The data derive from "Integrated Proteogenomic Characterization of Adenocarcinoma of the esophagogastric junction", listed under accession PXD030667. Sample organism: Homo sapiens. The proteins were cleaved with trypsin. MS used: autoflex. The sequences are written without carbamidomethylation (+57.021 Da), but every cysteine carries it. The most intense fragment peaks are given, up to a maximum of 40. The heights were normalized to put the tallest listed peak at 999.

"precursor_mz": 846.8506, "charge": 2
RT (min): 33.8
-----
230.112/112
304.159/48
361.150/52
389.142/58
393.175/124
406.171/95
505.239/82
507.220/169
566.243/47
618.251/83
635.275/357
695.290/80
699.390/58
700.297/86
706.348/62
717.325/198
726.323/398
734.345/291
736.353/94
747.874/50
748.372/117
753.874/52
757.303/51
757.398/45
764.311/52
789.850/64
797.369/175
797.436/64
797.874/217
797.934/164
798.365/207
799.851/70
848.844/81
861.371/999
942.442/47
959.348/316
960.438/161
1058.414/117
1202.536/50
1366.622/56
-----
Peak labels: 230.112 (b2); 304.159 (y2); 393.175 (b3); 406.171 (internal QYN); 505.239 (internal YNQV); 507.220 (b4); 618.251 (b5-NH3); 635.275 (b5); 695.290 (y5); 706.348 (a6); 717.325 (b6-NH3); 734.345 (b6); 764.311 (y6-H3PO4); 861.371 (y7-H3PO4); 959.348 (y7); 960.438 (y8-H3PO4); 1058.414 (y8); 1202.536 (y10-H3PO4)
Top candidate: TQYNQVPS[+79.9663]EDFER
Confidence in the match: 99%
Modifications: phosphorylation on S8; Calculated mass: 1691.6828 Da; Precursor error: +2.2 ppm; Intensity explained: 60%; Bond coverage: 7 of 12; Source protein: Coxsackievirus and adenovirus receptor (CXADR, P78310); Position in protein: 316-328; Protein's organism: Homo sapiens; Residues the ladder does not order: T1-Q2, P7-S8, E9-F11, E12-R13